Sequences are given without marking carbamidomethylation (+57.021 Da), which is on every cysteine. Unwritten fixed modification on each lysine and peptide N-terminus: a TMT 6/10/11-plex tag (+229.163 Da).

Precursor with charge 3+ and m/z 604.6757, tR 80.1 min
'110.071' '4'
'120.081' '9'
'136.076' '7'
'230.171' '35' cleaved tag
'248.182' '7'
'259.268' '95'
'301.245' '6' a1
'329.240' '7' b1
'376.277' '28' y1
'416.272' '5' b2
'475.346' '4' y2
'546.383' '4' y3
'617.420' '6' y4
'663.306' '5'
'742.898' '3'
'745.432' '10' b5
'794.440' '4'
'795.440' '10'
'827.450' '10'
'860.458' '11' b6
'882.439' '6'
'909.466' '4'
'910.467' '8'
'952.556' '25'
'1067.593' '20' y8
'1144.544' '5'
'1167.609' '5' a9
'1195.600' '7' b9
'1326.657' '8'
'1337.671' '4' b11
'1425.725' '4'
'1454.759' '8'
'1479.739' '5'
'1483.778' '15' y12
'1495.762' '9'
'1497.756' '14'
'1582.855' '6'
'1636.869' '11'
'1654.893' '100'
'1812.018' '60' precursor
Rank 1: VSITDDAIEAAVK plus a sodium ion in place of a proton (+21.982 Da), site not determined
Confidence in the match: fairly confident
Competing matches: none found
Protein match: Negative regulator of genetic competence ClpC/MecB (clpC, P37571); Position in protein: 364-376

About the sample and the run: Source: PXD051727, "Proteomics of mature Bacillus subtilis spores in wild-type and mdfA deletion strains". Sample species: Bacillus subtilis PY79. Digestion: trypsin. The mass spectrometer used for acquisition was Orbitrap Fusion.